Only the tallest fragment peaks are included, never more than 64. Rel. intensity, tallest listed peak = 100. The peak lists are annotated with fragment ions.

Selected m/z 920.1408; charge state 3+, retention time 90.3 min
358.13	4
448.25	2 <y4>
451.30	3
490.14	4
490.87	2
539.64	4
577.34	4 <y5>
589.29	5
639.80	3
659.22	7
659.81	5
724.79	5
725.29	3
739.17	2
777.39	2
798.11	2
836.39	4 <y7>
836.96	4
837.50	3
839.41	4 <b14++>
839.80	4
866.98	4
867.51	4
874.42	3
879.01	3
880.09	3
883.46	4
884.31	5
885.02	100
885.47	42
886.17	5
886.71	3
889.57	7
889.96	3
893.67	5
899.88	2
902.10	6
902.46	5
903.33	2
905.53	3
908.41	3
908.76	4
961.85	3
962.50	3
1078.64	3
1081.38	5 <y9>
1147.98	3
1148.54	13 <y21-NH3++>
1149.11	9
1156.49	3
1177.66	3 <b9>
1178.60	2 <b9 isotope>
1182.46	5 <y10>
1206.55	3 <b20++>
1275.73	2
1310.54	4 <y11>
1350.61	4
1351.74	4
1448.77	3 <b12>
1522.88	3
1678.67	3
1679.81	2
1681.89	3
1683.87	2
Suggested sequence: (tmtpro)-AAGVTQFVVTGIQTNMC(cam)VETTAR
Match confidence: 0.90
PTMs: a TMTpro tag on the N-terminus and carbamidomethylation on C17; Chemical formula: C111[13C]7H197N31[15N]2O38S2; Bonds covered: 8 of 22; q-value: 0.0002; Species: Streptomyces formicae; Order not shown by the fragments: A1-V9, T10-I12, N15-M16, C17-V18, T21-R23

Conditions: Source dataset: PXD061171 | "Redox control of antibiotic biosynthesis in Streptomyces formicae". The sample is from Streptomyces formicae. Experimental condition: material: whole-cell biomass; medium: SFM agar; time: 5 days growth. Peptides were produced with trypsin as the protease. Peptides were fragmented with CID and the spectra were recorded on Orbitrap Eclipse. Fragment tolerance: 0.5 m/z.